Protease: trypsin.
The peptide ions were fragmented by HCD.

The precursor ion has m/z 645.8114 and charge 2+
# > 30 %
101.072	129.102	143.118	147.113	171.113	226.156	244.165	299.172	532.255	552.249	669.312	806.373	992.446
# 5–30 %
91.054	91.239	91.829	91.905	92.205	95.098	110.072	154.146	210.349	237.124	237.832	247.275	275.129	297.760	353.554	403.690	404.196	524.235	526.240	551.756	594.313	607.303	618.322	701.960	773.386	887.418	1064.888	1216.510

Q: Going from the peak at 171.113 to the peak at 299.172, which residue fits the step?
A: The separation is 128.059, consistent with glutamine (Q) at residue mass 128.059.

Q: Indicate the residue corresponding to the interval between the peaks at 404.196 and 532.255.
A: The residue matching the gap of 128.059 is glutamine (Q), residue mass 128.059.

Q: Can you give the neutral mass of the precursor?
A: 1289.608 Da, which is the difference m/z − 1.00728 multiplied by 2.

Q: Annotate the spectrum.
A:
- 101.07: Imm-Q
- 110.07: Imm-H
- 129.10: y1-H2O
- 143.12: a2
- 147.11: y1
- 171.11: b2
- 226.16: y2-H2O
- 244.17: y2
- 299.17: b3
- 403.69: y6^2
- 404.20: y3
- 524.24: b8^2
- 532.26: y4
- 552.25: y8-NH3^2
- 669.31: y5
- 806.37: y6
- 887.42: b7
- 992.45: y7

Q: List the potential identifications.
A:
  GLQWHHQC[Carbamidomethyl]PK (confidence 0.99)